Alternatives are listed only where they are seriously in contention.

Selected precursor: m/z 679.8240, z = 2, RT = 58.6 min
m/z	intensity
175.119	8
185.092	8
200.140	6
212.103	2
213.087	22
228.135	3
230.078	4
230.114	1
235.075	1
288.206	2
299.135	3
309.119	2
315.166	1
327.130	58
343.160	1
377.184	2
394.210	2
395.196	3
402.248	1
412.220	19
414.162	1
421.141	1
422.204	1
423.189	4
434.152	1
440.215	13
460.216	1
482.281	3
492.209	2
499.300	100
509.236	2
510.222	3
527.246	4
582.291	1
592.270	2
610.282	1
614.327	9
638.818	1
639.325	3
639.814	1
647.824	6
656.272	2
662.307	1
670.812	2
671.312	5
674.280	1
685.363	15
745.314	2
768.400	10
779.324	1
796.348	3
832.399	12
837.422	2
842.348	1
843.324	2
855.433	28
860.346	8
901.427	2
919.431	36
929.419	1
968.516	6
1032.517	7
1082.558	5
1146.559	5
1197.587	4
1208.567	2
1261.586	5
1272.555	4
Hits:
#1 PDNLSM[Oxidation]ADPNIR - 99%
Share of listed intensity explained: 92%
Bonds covered: 11 of 11
Stretches of unproven order: none
Peak annotations: y(1) at 175.12, a(2) at 185.09, int(NL-CO) at 200.14, int(PN) at 212.10, b(2) at 213.09, int(NL) at 228.14, int(DN) at 230.08, int(SM[Oxidation]) at 235.08, y(2) at 288.21, a(3) at 299.14, b(3)-H2O at 309.12, int(NLS) at 315.17, b(3) at 327.13, int(DNL) at 343.16, y(3) at 402.25, a(4) at 412.22, int(SM[Oxidation]AD) at 421.14, b(4)-H2O at 422.20, b(4)-NH3 at 423.19, b(4) at 440.22, y(8)++ at 460.22, y(4) at 499.30, b(5)-H2O at 509.24, b(5)-NH3 at 510.22, b(5) at 527.25, b(6)-CH4SO at 610.28, y(5) at 614.33, prec-CH4SO++ at 647.82, b(6)-H2O at 656.27, prec-H2O++ at 670.81, prec-NH3++ at 671.31, b(6) at 674.28, y(6) at 685.36, b(7) at 745.31, y(7)-CH4SO at 768.40, b(8)-CH4SO at 796.35, y(7) at 832.40, b(8)-NH3 at 843.32, y(8)-CH4SO at 855.43, b(8) at 860.35, y(8)-H2O at 901.43, y(8) at 919.43, y(9)-CH4SO at 968.52, y(9) at 1032.52, y(10)-CH4SO at 1082.56, y(10) at 1146.56, y(11)-CH4SO at 1197.59, y(11) at 1261.59

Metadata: Sample organism: Homo sapiens. Enzyme: trypsin. Instrument: Q Exactive, HCD.